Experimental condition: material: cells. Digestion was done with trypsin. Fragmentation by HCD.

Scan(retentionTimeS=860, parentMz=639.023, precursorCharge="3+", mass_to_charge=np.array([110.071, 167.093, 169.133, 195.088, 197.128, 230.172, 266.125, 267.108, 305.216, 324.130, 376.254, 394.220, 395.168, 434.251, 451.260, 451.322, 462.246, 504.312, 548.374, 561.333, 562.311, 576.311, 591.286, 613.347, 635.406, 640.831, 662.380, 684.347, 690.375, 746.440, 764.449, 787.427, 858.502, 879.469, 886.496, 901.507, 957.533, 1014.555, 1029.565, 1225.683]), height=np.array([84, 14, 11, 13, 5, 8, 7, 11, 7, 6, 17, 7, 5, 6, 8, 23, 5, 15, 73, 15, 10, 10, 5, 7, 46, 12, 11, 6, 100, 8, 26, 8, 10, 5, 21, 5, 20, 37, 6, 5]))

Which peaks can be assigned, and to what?
y1+ = 451.322, y2+ = 548.374, y3+ = 635.406, y4+ = 764.449, y5+ = 901.507, y5++ = 451.260, y7+ = 1029.565, y9+ = 1225.683, y9++ = 613.347, b1+ = 376.254, b2+ = 504.312, b3+ = 561.333, b4+ = 690.375, b5+ = 787.427, b6+ = 886.496, b7+ = 957.533, b8+ = 1014.555, b9++ = 576.311, b10++ = 640.831, b11++ = 684.347, y4-H2O+ = 746.440, a4+ = 662.380, a6+ = 858.502, internal GH-CO = 167.093, internal PV-CO = 169.133, internal GH = 195.088, internal PV = 197.128, internal AGH = 266.125, internal HE = 267.108, internal GHE = 324.130, internal AGHE = 395.168, internal PVAGH = 462.246, internal PVAGHE = 591.286, imm H = 110.071, tag ion = 305.216

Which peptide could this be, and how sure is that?
[TMTpro]-AQGEPVAGHESPK[TMTpro] (near certain)

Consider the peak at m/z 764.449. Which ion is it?
It is y4+ at m/z 764.449: the last 4 residues (ESPK), charge 1+.